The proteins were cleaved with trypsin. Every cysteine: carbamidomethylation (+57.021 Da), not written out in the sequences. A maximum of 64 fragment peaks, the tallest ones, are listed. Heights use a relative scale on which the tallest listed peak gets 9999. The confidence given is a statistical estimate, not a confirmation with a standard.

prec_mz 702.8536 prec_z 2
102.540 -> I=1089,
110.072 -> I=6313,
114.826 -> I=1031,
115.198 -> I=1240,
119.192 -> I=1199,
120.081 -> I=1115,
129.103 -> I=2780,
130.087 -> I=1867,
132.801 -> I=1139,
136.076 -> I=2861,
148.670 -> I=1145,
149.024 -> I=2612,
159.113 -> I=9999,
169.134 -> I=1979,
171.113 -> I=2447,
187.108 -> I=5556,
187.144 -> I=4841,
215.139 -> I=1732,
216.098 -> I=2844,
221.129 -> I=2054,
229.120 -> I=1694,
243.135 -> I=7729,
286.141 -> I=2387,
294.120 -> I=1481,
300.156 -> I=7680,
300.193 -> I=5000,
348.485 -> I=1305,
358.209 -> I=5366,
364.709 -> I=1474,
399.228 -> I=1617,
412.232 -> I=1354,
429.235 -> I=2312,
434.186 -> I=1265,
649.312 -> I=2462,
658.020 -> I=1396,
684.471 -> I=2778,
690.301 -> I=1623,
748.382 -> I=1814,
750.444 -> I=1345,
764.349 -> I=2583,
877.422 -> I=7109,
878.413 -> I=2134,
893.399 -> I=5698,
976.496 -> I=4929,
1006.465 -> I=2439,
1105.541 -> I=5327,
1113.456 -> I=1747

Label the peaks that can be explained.
y3 (358.209); y6 (764.349); y7 (893.399); y8 (1006.465); y9 (1105.541); b2 (171.113); b3 (300.156); b4 (399.228); y1-18 (129.103); y1-17 (130.087); int GEV (286.141); imm. Y (136.076)

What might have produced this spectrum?
  LGEVLEYDQPNK [very high]
Probably co-isolated: SVIEVEVSENTAK, charge 2, m/z 702.87; its peaks: b2 (187.108); b3 (300.193); b4 (429.235); y6 (649.312); y7 (748.382); y8 (877.422); y9 (976.496)